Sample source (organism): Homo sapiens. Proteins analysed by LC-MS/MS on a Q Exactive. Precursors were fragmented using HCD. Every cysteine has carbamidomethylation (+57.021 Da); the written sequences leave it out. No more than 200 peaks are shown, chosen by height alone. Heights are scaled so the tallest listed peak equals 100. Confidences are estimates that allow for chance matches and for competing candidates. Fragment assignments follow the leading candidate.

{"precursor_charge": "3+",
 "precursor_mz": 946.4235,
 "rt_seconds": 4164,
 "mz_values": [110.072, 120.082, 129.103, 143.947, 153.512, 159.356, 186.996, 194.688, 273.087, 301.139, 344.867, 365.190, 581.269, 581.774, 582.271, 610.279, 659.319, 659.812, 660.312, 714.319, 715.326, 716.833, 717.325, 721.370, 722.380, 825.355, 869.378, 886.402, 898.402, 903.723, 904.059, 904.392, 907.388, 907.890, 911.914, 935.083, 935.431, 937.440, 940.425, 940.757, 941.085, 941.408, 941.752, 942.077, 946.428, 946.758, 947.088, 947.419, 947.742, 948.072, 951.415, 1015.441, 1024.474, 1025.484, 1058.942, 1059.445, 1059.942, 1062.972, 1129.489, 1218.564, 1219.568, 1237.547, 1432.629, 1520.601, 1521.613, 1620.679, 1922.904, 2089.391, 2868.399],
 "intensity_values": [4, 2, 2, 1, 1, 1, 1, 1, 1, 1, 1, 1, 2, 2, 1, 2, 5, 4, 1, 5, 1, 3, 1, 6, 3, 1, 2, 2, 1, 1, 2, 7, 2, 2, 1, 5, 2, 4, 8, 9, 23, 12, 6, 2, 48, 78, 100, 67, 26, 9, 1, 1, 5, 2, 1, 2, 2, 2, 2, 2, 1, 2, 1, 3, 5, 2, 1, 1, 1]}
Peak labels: 365.190: y3 | 721.370: y6 | 937.440: y8 | 1024.474: y9 | 581.269: y10^2+ | 1218.564: y11 | 659.319: y12^2+ | 1432.629: y13 | 716.833: y13^2+ | 911.914: y16^2+ | 714.319: b7 | 886.402: b9 | 1015.441: b10 | 1129.489: b11 | 1520.601: b14 | 907.388: b17^2+ | 1058.942: b20^2+ | 129.103: y1-H2O | 869.378: b9-NH3 | 898.402: b17-H2O^2+ | 940.425: prec-H2O^3+ | 110.072: imm H | 120.082: imm F | 581.774: y10^2+ isotope | 582.271: y10^2+ 2nd isotope | 715.326: b7 isotope | 722.380: y6 isotope | 907.890: b17^2+ isotope | 940.757: prec-H2O^3+ isotope | 941.085: prec-H2O^3+ 2nd isotope | 1025.484: y9 isotope | 1059.445: b20^2+ isotope | 1059.942: b20^2+ 2nd isotope | 1219.568: y11 isotope | 1521.613: b14 isotope
Sequence: REQAGGDATENFEDVGHSTDAREMSK
Conf.: 90%
Competing matches: none
Mods: none | Molecular formula: C113H177N37O47S | Precursor mass error: +5.9 ppm | Intensity explained: 23% | Taxon: Homo sapiens | Order not shown by the fragments: R1-D7, A8-T9, F12-E13, T19-D20, A21-E23, M24-K26